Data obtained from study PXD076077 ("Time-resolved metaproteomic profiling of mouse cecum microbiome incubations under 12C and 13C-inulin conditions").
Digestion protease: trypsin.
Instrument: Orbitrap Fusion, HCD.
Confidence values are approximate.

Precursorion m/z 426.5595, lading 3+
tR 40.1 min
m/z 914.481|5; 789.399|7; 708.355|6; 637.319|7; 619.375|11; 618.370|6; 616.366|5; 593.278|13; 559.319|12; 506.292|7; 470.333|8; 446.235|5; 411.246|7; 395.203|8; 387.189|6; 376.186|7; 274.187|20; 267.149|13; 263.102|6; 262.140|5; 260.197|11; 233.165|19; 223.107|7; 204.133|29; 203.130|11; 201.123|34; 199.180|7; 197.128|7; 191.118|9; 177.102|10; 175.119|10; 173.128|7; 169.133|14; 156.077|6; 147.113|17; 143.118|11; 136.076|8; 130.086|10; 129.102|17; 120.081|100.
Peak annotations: Imm-F 120.081; a2+ 233.165; y6+ 593.278; y8++ 395.203; y8+ 789.399; b3+ 376.186; y1+ 156.077
Proposed peptides:
  LFDIPVAGTHAH (confidence 75%)